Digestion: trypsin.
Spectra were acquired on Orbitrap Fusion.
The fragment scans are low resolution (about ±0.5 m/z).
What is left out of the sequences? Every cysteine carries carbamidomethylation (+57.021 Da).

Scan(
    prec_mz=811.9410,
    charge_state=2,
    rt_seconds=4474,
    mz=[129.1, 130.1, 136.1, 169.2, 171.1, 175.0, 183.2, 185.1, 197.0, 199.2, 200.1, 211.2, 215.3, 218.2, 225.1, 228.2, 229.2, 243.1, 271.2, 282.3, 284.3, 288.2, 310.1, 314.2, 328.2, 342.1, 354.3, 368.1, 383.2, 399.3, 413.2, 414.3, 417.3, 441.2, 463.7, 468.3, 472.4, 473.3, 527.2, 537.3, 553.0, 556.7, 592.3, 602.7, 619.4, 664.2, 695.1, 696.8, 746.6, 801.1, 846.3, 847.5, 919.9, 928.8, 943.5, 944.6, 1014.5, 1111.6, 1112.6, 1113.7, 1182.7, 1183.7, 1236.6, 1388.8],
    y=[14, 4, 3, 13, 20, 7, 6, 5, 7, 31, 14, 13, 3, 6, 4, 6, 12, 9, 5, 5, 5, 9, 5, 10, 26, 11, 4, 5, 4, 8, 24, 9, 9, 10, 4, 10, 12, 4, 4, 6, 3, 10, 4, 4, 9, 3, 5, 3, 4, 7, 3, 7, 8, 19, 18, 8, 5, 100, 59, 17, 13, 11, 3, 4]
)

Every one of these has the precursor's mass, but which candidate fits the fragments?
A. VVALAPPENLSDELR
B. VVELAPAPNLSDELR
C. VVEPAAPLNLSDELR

Which one? B, VVELAPAPNLSDELR. Matching the b and y ions to the spectrum gives 8 for A, 14 for B and 8 for C.

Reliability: firm
Identified fragments: 175.0 = y1, 288.2 = y2, 417.3 = y3, 619.4 = y5, 943.5 = y8, 472.4 = y8++, 1014.5 = y9, 1111.6 = y10, 556.7 = y10++, 1182.7 = y11, 199.2 = b2, 328.2 = b3, 441.2 = b4, 271.2 = y2-NH3, 399.3 = y3-H2O, 310.1 = b3-H2O, 171.1 = a2, 413.2 = a4, 944.6 = y8 iso1, 1112.6 = y10 iso1, 1183.7 = y11 iso1